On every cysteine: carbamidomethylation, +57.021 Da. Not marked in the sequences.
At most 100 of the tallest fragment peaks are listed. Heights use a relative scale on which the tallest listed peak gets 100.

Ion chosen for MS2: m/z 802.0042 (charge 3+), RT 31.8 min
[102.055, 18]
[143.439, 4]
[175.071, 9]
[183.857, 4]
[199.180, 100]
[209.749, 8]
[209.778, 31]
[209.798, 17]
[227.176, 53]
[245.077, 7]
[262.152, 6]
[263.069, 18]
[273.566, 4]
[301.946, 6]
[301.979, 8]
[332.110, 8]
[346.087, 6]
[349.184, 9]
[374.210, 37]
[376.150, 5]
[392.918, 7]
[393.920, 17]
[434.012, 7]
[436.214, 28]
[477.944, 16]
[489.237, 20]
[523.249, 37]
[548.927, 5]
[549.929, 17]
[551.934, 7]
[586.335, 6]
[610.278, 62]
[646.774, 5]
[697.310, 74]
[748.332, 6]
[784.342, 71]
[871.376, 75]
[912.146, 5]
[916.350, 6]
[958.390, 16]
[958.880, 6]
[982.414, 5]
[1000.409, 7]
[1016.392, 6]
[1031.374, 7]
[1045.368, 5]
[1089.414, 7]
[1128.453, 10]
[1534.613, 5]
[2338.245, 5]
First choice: IIM(ox)DPEKSEDDDESSSSSSSSR
Estimated confidence: 99%
Mods: oxidation on M3
Elemental formula: C92H150N26O47S
Theoretical neutral mass: 2402.9867 Da
Precursor error: +1.7 ppm
Explained intensity: 75%
Backbone bonds with an ion: 12 of 21
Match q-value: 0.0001
Neutral mass: 2402.991 Da
Explained peaks: [(262.152, "y2"), (349.184, "y3"), (436.214, "y4"), (523.249, "y5"), (610.278, "y6"), (697.310, "y7"), (784.342, "y8"), (871.376, "y9"), (1000.409, "y10"), (958.390, "y18^2"), (1089.414, "y20^2"), (227.176, "b2"), (374.210, "b3"), (489.237, "b4"), (982.414, "y10-H2O"), (199.180, "a2"), (175.071, "int. SS"), (245.077, "int. ED"), (263.069, "int. M(ox)D"), (332.110, "int. SED"), (346.087, "int. DDD"), (376.150, "int. IM(ox)D"), (102.055, "imm(E)")]

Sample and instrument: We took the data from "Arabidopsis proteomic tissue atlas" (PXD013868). Source organism: Arabidopsis thaliana. Sample details: strain: Columbia-0; genotype: wild type. The protease here was trypsin. Fragmentation by HCD; spectra measured on Q Exactive HF.